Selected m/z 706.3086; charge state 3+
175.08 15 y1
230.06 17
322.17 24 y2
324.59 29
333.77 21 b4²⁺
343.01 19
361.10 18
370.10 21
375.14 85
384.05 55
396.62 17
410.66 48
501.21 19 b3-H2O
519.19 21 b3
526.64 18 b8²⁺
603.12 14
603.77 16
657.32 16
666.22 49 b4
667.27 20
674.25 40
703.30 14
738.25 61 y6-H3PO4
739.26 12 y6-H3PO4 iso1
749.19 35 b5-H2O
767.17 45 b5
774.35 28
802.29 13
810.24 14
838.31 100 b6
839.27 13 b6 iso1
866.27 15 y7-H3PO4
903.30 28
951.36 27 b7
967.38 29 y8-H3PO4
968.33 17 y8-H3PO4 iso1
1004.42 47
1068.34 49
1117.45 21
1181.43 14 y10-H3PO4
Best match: (+229.16)-DSSM(+15.99)TAITTQAS(+79.97)M(+15.99)EFR
Conf.: 0.85
Runners-up: (+229.16)-DSSM(+15.99)TAITT(+79.97)QASM(+15.99)EFR (confidence 0.10)
Same sequence; the site is what is uncertain.
PTMs: a TMT 6/10/11-plex tag on the N-terminus, oxidation on M4, phosphorylation on S12 and oxidation on M13
Molecular formula: C80[13C]4H139N21[15N]O35PS2
Share of listed intensity explained: 46%
Organism: Homo sapiens
Observed mass: 2115.904 Da
Residues whose order the peaks leave open: D1-S3, T9-E14

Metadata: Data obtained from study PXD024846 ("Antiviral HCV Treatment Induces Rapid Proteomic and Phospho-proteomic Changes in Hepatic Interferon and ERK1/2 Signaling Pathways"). The biological source of the sample is Homo sapiens. Conditions of this sample: material: liver biopsy; clinical group: chronic hepatitis C virus infection; treatment: before and after direct-acting antiviral therapy mixed in TMT plex. The experiment used Orbitrap Fusion as its mass spectrometer. Fragment tolerance: 0.5 m/z.